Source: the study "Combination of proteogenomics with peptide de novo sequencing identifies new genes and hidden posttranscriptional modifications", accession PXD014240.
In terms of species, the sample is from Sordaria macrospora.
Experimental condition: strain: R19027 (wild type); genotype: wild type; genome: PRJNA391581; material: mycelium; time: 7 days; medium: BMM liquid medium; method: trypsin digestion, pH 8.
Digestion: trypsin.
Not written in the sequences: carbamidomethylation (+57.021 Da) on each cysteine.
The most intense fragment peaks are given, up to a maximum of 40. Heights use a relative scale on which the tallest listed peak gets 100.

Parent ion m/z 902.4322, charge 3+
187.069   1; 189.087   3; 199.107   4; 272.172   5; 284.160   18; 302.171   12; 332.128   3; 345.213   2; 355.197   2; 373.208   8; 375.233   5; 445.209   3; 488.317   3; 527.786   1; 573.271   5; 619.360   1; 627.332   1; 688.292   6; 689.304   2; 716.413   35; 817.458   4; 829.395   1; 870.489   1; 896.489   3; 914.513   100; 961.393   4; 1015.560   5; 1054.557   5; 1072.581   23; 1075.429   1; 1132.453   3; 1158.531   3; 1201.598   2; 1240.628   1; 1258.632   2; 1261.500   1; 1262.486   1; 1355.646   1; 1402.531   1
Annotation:
y3 375.23
y4 488.32
y5 619.36
y6 716.41
y7 817.46
y8 914.51
y9 1015.56
y10 1072.58
b2 189.09
b3 302.17
b4 373.21
y10-H2O^2 527.79
y12-H2O 1240.63
y22-NH3^2 1158.53
b3-H2O 284.16
b4-H2O 355.20
a4 345.21
int AD 187.07
int TP 199.11
int PSM[Oxidation] 332.13
int PSM[Oxidation]L 445.21
int PSM[Oxidation]LQ 573.27
int PSM[Oxidation]LQD 688.29
ID: TSLAPSM[Oxidation]LQDSADNGEGTPTPMLSIR 90%
PTMs: oxidation on M7
Elemental formula: C111H185N31O43S2
Monoisotopic mass: 2704.2684 Da
Share of listed intensity explained: 88%
Order taken from the database: T1-S2, P5-E16, S24-R26